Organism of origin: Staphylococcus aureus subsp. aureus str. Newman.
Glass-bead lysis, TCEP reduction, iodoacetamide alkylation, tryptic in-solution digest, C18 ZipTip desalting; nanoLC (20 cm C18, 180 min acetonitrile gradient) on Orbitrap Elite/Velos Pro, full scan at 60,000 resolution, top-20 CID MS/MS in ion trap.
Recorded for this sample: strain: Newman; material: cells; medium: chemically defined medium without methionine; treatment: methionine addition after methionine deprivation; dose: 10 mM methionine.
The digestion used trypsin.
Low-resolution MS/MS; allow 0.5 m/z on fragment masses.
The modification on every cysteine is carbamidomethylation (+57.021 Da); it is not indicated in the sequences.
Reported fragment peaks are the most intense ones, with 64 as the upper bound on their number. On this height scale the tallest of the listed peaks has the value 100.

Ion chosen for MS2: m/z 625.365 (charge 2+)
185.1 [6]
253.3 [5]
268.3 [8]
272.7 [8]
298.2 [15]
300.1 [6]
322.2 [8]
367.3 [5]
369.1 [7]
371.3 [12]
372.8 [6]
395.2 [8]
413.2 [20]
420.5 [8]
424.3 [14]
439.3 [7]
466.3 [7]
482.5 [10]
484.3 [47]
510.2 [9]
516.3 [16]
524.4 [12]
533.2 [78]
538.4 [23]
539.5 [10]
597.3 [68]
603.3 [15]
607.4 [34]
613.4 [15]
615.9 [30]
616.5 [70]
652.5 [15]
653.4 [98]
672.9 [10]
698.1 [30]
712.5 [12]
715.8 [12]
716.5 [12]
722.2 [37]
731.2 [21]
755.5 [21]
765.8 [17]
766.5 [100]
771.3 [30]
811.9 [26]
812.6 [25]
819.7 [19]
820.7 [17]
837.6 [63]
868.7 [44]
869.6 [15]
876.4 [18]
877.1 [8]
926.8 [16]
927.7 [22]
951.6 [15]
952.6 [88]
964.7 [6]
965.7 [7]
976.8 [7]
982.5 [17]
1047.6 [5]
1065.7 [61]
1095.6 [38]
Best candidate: ALLDALDNGVIK[Label:13C(6)15N(2)]
Confidence: 99%
PTMs: a heavy SILAC label on K12
Share of listed intensity explained: 58%
Bonds covered: 10 of 11
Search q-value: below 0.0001
Organism: Staphylococcus aureus
Residues whose order the peaks leave open: A1-L2
Annotated peaks: 268.3 y2 +IK[Label:13C(6)15N(2)], 367.3 y3 +V, 424.3 y4 +G, 538.4 y5 +N, 653.4 y6 +D, 766.5 y7 +L, 837.6 y8 +A, 952.6 y9 +D, 1065.7 y10 +L, 533.2 y10++, 185.1 b2 +AL, 298.2 b3 +L, 413.2 b4 +D, 484.3 b5 +A, 597.3 b6 +L, 712.5 b7 +D, 982.5 b10 +NGV, 1095.6 b11 +I, 1047.6 y10-H2O, 395.2 b4-H2O, 466.3 b5-H2O, 964.7 b10-H2O, 965.7 b10-NH3, 616.5 prec-H2O++, 539.5 y5 isotope